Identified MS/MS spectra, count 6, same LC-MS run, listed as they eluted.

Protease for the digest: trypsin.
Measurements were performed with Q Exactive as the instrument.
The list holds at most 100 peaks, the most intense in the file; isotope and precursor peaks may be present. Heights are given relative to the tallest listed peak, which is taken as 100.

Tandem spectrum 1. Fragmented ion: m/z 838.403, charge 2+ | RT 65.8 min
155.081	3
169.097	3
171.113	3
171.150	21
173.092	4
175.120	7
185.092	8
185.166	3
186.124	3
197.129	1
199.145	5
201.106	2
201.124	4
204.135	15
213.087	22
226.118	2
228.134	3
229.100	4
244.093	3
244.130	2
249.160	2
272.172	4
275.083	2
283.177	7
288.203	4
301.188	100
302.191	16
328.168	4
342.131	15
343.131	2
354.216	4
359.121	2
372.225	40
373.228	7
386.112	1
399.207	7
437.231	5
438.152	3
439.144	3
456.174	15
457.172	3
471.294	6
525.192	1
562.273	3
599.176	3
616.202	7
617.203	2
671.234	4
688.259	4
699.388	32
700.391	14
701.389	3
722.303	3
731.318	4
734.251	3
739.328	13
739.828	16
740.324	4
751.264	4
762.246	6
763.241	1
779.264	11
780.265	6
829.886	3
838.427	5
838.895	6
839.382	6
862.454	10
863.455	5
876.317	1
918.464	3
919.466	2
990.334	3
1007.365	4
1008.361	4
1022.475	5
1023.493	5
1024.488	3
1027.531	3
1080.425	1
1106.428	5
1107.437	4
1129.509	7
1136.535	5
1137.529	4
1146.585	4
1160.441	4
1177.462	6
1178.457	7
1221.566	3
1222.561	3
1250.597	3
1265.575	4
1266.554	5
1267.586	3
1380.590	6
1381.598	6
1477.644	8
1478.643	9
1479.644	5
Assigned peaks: y3 (301.188); y4 (372.225); y7 (699.388); PD internal (213.087); a2 (171.150); y13²⁺ M+1 (739.828); y3 M+1 (302.191); y2 (204.135); PDE internal (342.131); PDEN internal (456.174); y7 M+1 (700.391); y13²⁺ (739.328); PDENC[+57.0215]Y internal (779.264); y8 (862.454); y13 M+1 (1478.643); PD-CO internal (185.092); y13 (1477.644); PDENC[+57.0215] internal (616.202); y4 M+1 (373.228); y3-H2O (283.177); PMVA internal (399.207); y12 M+1 (1381.598); PDENC[+57.0215]Y internal M+1 (780.265); y12 (1380.590); y5 (471.294); y13 M+2 (1479.644); y10 (1136.535); y8 M+1 (863.455); y9 (1022.475); b2 (199.145); y4-H2O (354.216); y13²⁺ M+2 (740.324); y10 M+1 (1137.529); y11 (1265.575); PM internal (229.100); PMV internal (328.168); y2-H2O (186.124); y7 M+2 (701.389); EN internal (244.093); AP internal (169.097); prec-NH3²⁺ (829.886); PDEN internal M+1 (457.172); VA internal (171.113); PG internal (155.081); NC[+57.0215] internal (275.083); APG internal (226.118); PM-CO internal (201.106); DEN internal (359.121); PDE internal M+1 (343.131); PDENC[+57.0215] internal M+1 (617.203); VP internal (197.129)
Peptide: VVPDENC[+57.0215]YPMVAPGK (0.99)
PTMs: carbamidomethylation on C7; Elemental formula: C73H114N18O23S2; Monoisotopic mass: 1674.7746 Da; Explained intensity: 74%; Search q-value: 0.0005

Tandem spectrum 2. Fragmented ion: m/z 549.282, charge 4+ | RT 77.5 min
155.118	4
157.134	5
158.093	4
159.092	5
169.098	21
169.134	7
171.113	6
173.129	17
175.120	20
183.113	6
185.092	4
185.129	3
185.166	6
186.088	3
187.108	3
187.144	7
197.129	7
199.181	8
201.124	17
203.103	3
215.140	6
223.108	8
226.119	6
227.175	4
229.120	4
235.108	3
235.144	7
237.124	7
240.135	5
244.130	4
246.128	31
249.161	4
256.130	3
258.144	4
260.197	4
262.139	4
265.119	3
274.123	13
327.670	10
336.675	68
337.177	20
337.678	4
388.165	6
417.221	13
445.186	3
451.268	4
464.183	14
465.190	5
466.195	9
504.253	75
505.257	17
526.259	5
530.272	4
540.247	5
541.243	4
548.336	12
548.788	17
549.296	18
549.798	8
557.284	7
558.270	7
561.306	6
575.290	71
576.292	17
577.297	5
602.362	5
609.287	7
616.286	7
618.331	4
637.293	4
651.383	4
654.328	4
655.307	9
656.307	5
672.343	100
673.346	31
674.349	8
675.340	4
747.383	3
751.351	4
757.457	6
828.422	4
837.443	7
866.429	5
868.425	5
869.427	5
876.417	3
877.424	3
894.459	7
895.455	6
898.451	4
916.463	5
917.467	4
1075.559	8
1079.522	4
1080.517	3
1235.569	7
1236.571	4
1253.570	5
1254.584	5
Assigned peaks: y7 (672.343); y5 (504.253); y6 (575.290); y7²⁺ (336.675); a2 (246.128); y7 M+1 (673.346); PA internal (169.098); y7²⁺ M+1 (337.177); y1 (175.120); y6 M+1 (576.292); SL internal (201.124); SL-CO internal (173.129); y5 M+1 (505.257); b2 (274.123); y4 (417.221); y7-H2O²⁺ (327.670); y7 M+2 (674.349); b11-H2O (1235.569); VP-CO internal (169.134); TY-CO internal (237.124); b5 (558.270); VP internal (197.129); y6-H2O (557.284); SL-H2O internal (183.113); GL internal (171.113); b3 (388.165); KE-H2O internal (240.135); b8 (916.463); y6 M+2 (577.297); a5 (530.272); KE internal (258.144); y7-H2O (654.328); b8 M+1 (917.467); b5-NH3 (541.243); b11-H2O M+1 (1236.571); y1-NH3 (158.093); b8-H2O (898.451); b9 (1079.522); y7²⁺ M+2 (337.678); b9 M+1 (1080.517); PAS internal (256.130); NA internal (186.088); TY internal (265.119); b4 (445.186)
Peptide: C[+57.0215]LNGLKETYSSLGVPASGNAR (0.99)
PTMs: carbamidomethylation on C1; Elemental formula: C92H152N28O32S; Monoisotopic mass: 2193.0848 Da; Explained intensity: 68%; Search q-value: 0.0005

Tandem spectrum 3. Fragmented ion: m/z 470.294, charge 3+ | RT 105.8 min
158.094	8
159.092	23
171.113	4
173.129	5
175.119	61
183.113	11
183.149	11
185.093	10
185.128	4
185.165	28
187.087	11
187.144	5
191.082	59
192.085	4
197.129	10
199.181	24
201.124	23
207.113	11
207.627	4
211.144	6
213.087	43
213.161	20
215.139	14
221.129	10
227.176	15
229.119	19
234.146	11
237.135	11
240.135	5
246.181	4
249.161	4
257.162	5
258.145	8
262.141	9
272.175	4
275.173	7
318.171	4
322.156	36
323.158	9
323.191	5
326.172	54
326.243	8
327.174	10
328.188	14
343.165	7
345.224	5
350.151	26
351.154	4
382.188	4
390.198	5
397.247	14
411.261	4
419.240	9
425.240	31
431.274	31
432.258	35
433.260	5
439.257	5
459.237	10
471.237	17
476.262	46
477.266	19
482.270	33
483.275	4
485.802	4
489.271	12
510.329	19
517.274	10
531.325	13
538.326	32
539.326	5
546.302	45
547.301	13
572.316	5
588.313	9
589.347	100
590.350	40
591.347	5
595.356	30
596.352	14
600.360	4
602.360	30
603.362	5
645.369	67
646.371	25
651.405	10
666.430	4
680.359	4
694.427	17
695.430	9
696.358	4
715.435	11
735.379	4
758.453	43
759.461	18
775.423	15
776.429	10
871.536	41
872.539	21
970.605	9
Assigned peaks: y5 (645.369); y1 (175.119); b3 (326.172); y4 (546.302); y6 (758.453); y7 (871.536); b5 (538.326); y3 (431.274); PDLV internal (425.240); y5 M+1 (646.371); y7 M+1 (872.539); a5 (510.329); y6 M+1 (759.461); DLV internal (328.188); y4 M+1 (547.301); a2 (183.149); b3 M+1 (327.174); b6 (651.405); y8 (970.605); LVL internal (326.243); y1-NH3 (158.094); VDQ internal (343.165); b2 (211.144); b5 M+1 (539.326); y5²⁺ (323.191); b4 (439.257); y3-NH3²⁺ (207.627); a4 (411.261); y8²⁺ (485.802)
Peptide: LPDLVLIVDQKR (0.99)
PTMs: none; Elemental formula: C64H113N17O18; Monoisotopic mass: 1407.8449 Da; Explained intensity: 37%; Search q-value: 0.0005

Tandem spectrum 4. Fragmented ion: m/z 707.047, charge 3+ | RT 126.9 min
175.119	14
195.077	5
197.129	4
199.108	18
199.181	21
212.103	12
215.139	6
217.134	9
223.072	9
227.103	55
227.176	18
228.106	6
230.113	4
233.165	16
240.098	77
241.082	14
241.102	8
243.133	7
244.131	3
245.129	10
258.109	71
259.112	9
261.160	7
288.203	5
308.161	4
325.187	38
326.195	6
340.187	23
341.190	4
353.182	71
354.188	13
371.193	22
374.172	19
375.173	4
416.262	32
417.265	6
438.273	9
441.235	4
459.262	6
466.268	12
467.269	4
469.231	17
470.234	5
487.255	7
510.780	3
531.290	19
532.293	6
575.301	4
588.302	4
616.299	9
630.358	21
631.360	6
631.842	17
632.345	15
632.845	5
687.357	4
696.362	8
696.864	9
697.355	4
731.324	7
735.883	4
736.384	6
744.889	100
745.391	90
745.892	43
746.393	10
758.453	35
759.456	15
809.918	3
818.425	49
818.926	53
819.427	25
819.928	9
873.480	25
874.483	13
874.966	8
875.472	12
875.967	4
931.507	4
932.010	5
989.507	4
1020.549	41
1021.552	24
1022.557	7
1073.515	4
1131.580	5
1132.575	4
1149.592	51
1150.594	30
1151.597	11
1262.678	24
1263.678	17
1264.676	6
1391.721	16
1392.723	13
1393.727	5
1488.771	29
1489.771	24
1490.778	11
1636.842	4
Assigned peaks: y12²⁺ (744.889); y12²⁺ M+1 (745.391); b2-H2O (240.098); b3-H2O (353.182); b2 (258.109); PE internal (227.103); y13²⁺ M+1 (818.926); y9 (1149.592); y13²⁺ (818.425); y12²⁺ M+2 (745.892); y8 (1020.549); y6 (758.453); y3 (416.262); y9 M+1 (1150.594); y12 (1488.771); y7 (873.480); y13²⁺ M+2 (819.427); y10 (1262.678); y12 M+1 (1489.771); y8 M+1 (1021.552); PEI internal (340.187); b3 (371.193); II-CO internal (199.181); y5 (630.358); FPE internal (374.172); y4 (531.290); II internal (227.176); PE-CO internal (199.108); y10 M+1 (1263.678); PEIE internal (469.231); y10²⁺ (631.842); y11 (1391.721); IF-CO internal (233.165); y6 M+1 (759.456); y10²⁺ M+1 (632.345); y1 (175.119); b2-NH3 (241.082); b3-H2O M+1 (354.188); y7 M+1 (874.483); y11 M+1 (1392.723); y14²⁺ M+1 (875.472); b4-H2O (466.268); y12 M+2 (1490.778); y9 M+2 (1151.597); y12²⁺ M+3 (746.393); FP internal (245.129); FP-CO internal (217.134); y11²⁺ M+1 (696.864); PEIEF internal (616.299); b2 M+1 (259.112); y13²⁺ M+3 (819.928); b2-H2O M+1 (241.102); y14²⁺ (874.966); y11²⁺ (696.362); IF internal (261.160); y8 M+2 (1022.557); EI internal (243.133); IFPE internal (487.255); PEIEFD internal (731.324); EI-CO internal (215.139); y10 M+2 (1264.676); y3 M+1 (417.265); PE internal M+1 (228.106); y5 M+1 (631.360); b12-H2O²⁺ (736.384); y4 M+1 (532.293); y11 M+2 (1393.727); y15²⁺ M+1 (932.010); y9-H2O (1131.580); PEIE internal M+1 (470.234); y2 (288.203); y10²⁺ M+2 (632.845); FPE internal M+1 (375.173); y12-H2O²⁺ (735.883); a2 (230.113); b4-H2O M+1 (467.269); y14²⁺ M+2 (875.967); y11-H2O²⁺ (687.357); PEI internal M+1 (341.190); y9-H2O M+1 (1132.575); y15²⁺ (931.507); y9²⁺ (575.301); y8²⁺ (510.780); DK internal (244.131); y13-NH3²⁺ (809.918)
Peptide: EQIIFPEIEFDKVDQIR (0.99)
PTMs: none; Elemental formula: C97H151N23O30; Monoisotopic mass: 2118.0997 Da; Explained intensity: 93%; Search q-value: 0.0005

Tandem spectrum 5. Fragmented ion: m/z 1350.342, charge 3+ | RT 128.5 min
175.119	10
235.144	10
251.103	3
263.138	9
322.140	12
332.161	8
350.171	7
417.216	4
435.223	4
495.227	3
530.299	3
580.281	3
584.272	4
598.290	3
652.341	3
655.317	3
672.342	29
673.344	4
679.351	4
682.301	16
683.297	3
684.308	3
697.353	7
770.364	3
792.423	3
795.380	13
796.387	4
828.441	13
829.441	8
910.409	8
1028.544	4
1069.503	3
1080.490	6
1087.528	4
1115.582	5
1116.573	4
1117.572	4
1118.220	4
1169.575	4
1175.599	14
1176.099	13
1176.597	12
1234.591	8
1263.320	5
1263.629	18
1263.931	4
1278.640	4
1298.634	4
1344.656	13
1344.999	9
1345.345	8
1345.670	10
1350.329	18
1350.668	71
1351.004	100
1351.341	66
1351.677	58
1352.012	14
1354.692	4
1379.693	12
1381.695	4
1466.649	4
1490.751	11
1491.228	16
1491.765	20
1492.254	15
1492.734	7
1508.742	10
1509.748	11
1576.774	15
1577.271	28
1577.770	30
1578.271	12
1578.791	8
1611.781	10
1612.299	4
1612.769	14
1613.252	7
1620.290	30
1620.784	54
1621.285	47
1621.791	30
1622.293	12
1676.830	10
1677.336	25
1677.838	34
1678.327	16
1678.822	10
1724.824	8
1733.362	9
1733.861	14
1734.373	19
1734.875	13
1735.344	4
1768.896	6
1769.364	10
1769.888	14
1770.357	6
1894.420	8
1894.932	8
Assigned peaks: prec³⁺ M+2 (1351.004); prec³⁺ M+1 (1350.668); prec³⁺ M+3 (1351.341); y31²⁺ M+1 (1620.784); y31²⁺ M+2 (1621.285); y32²⁺ M+2 (1677.838); y31²⁺ M+3 (1621.791); y31²⁺ (1620.290); y30²⁺ M+2 (1577.770); y7 (672.342); y30²⁺ M+1 (1577.271); y32²⁺ M+1 (1677.336); y33²⁺ M+2 (1734.373); prec³⁺ (1350.329); y32²⁺ M+3 (1678.327); y30²⁺ (1576.774); y22²⁺ (1175.599); y33²⁺ M+1 (1733.861); y9 (828.441); y22²⁺ M+1 (1176.099); y33²⁺ M+3 (1734.875); prec-NH3³⁺ (1344.656); y22²⁺ M+2 (1176.597); y30²⁺ M+3 (1578.271); y14 (1379.693); SYA internal (322.140); y28²⁺ (1490.751); y15 M+1 (1509.748); a2 (235.144); y31-NH3²⁺ (1611.781); y1 (175.119); y15 (1508.742); y32²⁺ (1676.830); prec-NH3³⁺ M+3 (1345.670); y33²⁺ (1733.362); prec-NH3³⁺ M+1 (1344.999); b2 (263.138); b3-H2O (332.161); y33-NH3²⁺ (1724.824); prec-NH3³⁺ M+2 (1345.345); y9 M+1 (829.441); b3 (350.171); b6 (697.353); y34²⁺ (1768.896); y12 (1115.582); y7 M+1 (673.344); b6-H2O (679.351); SYAL internal (435.223); y11 (1028.544); y4 (417.216); b5 (584.272); y13 (1278.640); y7-NH3 (655.317); b10 (1069.503); b4-H2O (495.227); SY internal (251.103); b7-H2O (792.423)
Peptide: YVSYALLSGDSSVLEDRC[+57.0215]LNGLKETYSSLGVPASGNAR (0.90)
PTMs: carbamidomethylation on C18; Elemental formula: C174H278N48O61S; Monoisotopic mass: 4047.9848 Da; Explained intensity: 72%; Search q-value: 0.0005

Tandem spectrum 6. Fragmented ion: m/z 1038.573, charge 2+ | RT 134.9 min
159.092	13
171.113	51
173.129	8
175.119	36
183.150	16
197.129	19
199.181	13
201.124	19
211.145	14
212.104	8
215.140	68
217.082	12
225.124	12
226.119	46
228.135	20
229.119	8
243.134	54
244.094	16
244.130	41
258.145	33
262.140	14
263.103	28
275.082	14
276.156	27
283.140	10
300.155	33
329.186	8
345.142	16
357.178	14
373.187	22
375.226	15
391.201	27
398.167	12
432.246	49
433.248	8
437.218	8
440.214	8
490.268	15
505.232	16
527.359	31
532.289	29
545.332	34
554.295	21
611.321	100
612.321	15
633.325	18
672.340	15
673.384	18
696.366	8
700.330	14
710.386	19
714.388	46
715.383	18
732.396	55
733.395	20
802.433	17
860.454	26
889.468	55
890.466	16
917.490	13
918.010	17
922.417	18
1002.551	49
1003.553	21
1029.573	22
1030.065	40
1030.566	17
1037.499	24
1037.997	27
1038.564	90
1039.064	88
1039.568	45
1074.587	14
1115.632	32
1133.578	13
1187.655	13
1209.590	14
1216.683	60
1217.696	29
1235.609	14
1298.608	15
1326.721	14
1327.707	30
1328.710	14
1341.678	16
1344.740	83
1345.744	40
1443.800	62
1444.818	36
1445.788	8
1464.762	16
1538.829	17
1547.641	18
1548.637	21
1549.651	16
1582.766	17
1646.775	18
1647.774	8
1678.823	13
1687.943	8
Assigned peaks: prec²⁺ (1038.564); prec²⁺ M+1 (1039.064); y12 (1344.740); a2 (215.140); y13 (1443.800); y11 (1216.683); b6 (732.396); y8 (889.468); b2 (243.134); LG internal (171.113); y4 (432.246); y9 (1002.551); b6-H2O (714.388); prec²⁺ M+2 (1039.568); DK internal (244.130); y12 M+1 (1345.744); prec-NH3²⁺ (1030.065); y5 (545.332); y2-H2O (258.145); y10 (1115.632); y12-NH3 (1327.707); y11 M+1 (1217.696); FD internal (263.103); y2 (276.156); FDK internal (391.201); b7 (860.454); prec-H2O²⁺ (1029.573); y9 M+1 (1003.553); b6 M+1 (733.395); VQ internal (228.135); IS internal (201.124); b5 (633.325); y6 (673.384); y7 (802.433); prec-NH3²⁺ M+1 (1030.566); SEQ internal (345.142); b4 (505.232); y8 M+1 (890.466); FDKV internal (490.268); y3 (375.226); y12-NH3 M+1 (1328.710); b9 (1074.587); y12-H2O (1326.721); b2-H2O (225.124); SE internal (217.082); y4 M+1 (433.248); VE internal (229.119); IS-CO internal (173.129)
Peptide: EIFDKVQTIISEQLGVEK (0.99)
PTMs: none; Elemental formula: C93H154N22O31; Monoisotopic mass: 2075.1150 Da; Explained intensity: 62%; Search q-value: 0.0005